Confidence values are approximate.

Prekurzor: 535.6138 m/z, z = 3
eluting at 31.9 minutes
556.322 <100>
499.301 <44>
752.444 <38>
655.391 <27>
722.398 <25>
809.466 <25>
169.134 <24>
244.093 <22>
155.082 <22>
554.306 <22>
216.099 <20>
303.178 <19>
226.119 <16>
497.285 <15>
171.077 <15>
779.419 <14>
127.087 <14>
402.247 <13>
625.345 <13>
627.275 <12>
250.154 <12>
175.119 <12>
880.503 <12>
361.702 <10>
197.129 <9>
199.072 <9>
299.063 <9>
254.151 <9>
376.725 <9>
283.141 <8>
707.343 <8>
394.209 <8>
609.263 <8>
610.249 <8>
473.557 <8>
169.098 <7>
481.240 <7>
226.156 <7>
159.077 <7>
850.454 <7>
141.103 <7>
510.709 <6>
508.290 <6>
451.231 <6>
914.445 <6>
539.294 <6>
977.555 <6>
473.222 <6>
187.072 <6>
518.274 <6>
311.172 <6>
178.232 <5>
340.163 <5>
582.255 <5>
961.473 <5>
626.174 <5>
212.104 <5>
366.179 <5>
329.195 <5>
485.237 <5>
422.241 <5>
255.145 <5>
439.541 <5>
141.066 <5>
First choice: [Carbamidomethyl]-GEIGAVGNAGPAGPAGPR
Assignment confidence: medium
Competing matches: GE[Carbamidomethyl]IGAVGNAGPAGPAGPR, very low
Fragment ions (top candidate): {"722.398": "y8", "244.093": "b2", "554.306": "y6", "216.099": "a2", "226.119": "internal AGP", "497.285": "y5", "779.419": "y9", "625.345": "y7", "175.119": "y1", "361.702": "y8^2+", "283.141": "internal GPAG", "394.209": "internal PAGPA", "850.454": "y10", "451.231": "internal PAGPAG", "340.163": "internal NAGP", "329.195": "y3", "485.237": "b5", "255.145": "y2-NH3"}

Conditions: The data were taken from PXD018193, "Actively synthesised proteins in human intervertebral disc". The sample was taken from Homo sapiens. Disc explants cultured 7 days in hypoxia with Arg6/Lys4 SILAC medium; pulverised, GuHCl extraction, ethanol precipitation, TCEP/iodoacetamide, Trypsin/LysC digestion; nanoLC C18 50 cm, Orbitrap Fusion Lumos positive DDA HCD. Conditions of this sample: material: annulus fibrosus; clinical group: adolescent idiopathic scoliosis (young, non-degenerated); treatment: ex vivo explant culture with heavy arginine and lysine in hypoxia (1% oxygen); time: 7 days; medium: arginine- and lysine-free alpha-MEM with 10% dialysed FBS, Arg6 and Lys4. The enzyme used for digestion was trypsin. Measured on Orbitrap Fusion Lumos (HCD).